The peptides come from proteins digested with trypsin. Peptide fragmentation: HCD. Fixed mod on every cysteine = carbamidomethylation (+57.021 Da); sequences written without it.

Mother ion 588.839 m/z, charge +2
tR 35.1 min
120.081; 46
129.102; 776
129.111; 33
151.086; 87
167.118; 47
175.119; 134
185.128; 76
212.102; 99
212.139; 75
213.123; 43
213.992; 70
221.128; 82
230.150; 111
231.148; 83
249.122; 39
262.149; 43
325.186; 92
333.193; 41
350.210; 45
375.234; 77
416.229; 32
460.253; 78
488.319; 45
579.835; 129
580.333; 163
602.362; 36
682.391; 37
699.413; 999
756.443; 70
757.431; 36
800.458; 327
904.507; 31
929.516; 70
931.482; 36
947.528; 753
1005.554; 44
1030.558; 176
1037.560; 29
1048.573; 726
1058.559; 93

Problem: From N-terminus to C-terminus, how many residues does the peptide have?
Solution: Its length is 10 residues.

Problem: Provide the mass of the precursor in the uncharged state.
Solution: By the relation M = (m/z − 1.00728) × 2, M is 1175.663 Da.

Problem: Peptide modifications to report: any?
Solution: None to report.

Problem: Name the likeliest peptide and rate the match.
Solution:
* KTFTPNIISR - almost certain

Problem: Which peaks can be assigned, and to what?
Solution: y6 699.413 | y8 947.528 | y9 1048.573 | y7 800.458 | y9-H2O 1030.558 | p-H2O++ M+1 580.333 | y1 175.119 | p-H2O++ 579.835 | b2 230.150 | PN internal 212.102 | PNI internal 325.186 | TF-CO internal 221.128 | b4-H2O 460.253 | y3 375.234 | b2-H2O 212.139 | y8-H2O 929.516 | immonium F 120.081 | y4 488.319 | y6++ 350.210 | b2-NH3 213.123 | y2 262.149 | TF internal 249.122 | y6-NH3 682.391 | y5 602.362